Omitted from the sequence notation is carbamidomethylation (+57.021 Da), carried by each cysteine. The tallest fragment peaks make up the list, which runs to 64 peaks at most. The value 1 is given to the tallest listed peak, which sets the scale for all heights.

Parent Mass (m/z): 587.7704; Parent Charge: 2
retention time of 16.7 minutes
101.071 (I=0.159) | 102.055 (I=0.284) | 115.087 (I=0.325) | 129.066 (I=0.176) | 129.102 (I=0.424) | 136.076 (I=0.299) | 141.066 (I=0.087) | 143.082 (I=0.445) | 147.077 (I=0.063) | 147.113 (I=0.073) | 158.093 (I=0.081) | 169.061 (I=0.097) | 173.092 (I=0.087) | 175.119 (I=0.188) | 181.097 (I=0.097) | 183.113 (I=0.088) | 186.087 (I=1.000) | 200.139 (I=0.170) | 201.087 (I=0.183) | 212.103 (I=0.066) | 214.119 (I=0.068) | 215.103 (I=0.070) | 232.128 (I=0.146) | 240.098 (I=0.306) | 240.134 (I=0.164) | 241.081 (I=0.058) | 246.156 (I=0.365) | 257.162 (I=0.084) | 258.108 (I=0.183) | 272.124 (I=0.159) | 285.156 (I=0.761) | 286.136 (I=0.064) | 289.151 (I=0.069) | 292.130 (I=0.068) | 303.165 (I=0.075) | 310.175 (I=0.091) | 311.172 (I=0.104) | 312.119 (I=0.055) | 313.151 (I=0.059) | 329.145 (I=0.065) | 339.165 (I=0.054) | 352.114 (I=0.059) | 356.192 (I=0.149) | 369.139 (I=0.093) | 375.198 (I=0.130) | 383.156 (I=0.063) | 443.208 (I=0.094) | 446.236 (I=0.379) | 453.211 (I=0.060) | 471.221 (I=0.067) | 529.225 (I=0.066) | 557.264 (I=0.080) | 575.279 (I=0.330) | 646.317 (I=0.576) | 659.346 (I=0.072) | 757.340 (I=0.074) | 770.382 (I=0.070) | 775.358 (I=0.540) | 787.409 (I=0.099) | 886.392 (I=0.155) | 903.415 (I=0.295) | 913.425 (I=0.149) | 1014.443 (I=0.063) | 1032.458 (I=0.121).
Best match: AAEQEAEAEAR (prob. 99%)
Matched intensity: 51%
Bonds covered: 9 of 10
Protein match: NAD(P)-binding domain-containing protein (D9Q98_010055, A0A9D4TN01)
Organism: Chlorella vulgaris
Fragment annotation:
101.071 (I=0.159) <Imm-Q> | 102.055 (I=0.284) <Imm-E> | 115.087 (I=0.325) <a2> | 129.066 (I=0.176) <unassigned> | 129.102 (I=0.424) <unassigned> | 136.076 (I=0.299) <unassigned> | 141.066 (I=0.087) <unassigned> | 143.082 (I=0.445) <b2> | 147.077 (I=0.063) <unassigned> | 147.113 (I=0.073) <unassigned> | 158.093 (I=0.081) <y1-NH3> | 169.061 (I=0.097) <unassigned> | 173.092 (I=0.087) <internal-AE-CO> | 175.119 (I=0.188) <y1> | 181.097 (I=0.097) <unassigned> | 183.113 (I=0.088) <unassigned> | 186.087 (I=1.000) <unassigned> | 200.139 (I=0.170) <unassigned> | 201.087 (I=0.183) <internal-AE> | 212.103 (I=0.066) <unassigned> | 214.119 (I=0.068) <unassigned> | 215.103 (I=0.070) <unassigned> | 232.128 (I=0.146) <unassigned> | 240.098 (I=0.306) <internal-EQ-H2O> | 240.134 (I=0.164) <unassigned> | 241.081 (I=0.058) <unassigned> | 246.156 (I=0.365) <y2> | 257.162 (I=0.084) <unassigned> | 258.108 (I=0.183) <internal-EQ> | 272.124 (I=0.159) <b3> | 285.156 (I=0.761) <unassigned> | 286.136 (I=0.064) <unassigned> | 289.151 (I=0.069) <unassigned> | 292.130 (I=0.068) <unassigned> | 303.165 (I=0.075) <unassigned> | 310.175 (I=0.091) <unassigned> | 311.172 (I=0.104) <unassigned> | 312.119 (I=0.055) <unassigned> | 313.151 (I=0.059) <unassigned> | 329.145 (I=0.065) <internal-AEQ> | 339.165 (I=0.054) <unassigned> | 352.114 (I=0.059) <unassigned> | 356.192 (I=0.149) <unassigned> | 369.139 (I=0.093) <unassigned> | 375.198 (I=0.130) <y3> | 383.156 (I=0.063) <b4-NH3> | 443.208 (I=0.094) <y8-H2O++> | 446.236 (I=0.379) <y4> | 453.211 (I=0.060) <unassigned> | 471.221 (I=0.067) <unassigned> | 529.225 (I=0.066) <b5> | 557.264 (I=0.080) <y5-H2O> | 575.279 (I=0.330) <y5> | 646.317 (I=0.576) <y6> | 659.346 (I=0.072) <unassigned> | 757.340 (I=0.074) <unassigned> | 770.382 (I=0.070) <unassigned> | 775.358 (I=0.540) <y7> | 787.409 (I=0.099) <unassigned> | 886.392 (I=0.155) <y8-NH3> | 903.415 (I=0.295) <y8> | 913.425 (I=0.149) <unassigned> | 1014.443 (I=0.063) <y9-H2O> | 1032.458 (I=0.121) <y9>.

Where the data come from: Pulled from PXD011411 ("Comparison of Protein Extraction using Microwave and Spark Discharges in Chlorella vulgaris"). This sample is of Chlorella vulgaris origin. The study compares protein extraction from the green alga Chlorella vulgaris by classical microwave treatment and by a self-developed spark discharge (plasma), and looks at protein modifications to judge which method is gentler. Proteins were recovered from the supernatant and the pellet, processed either directly after treatment or after 2 h incubation on ice. The sample: material: whole cells; treatment: spark discharge; extract: pellet; time: directly processed. The digestion used trypsin. Peptides were fragmented with HCD and the spectra were recorded on Q Exactive.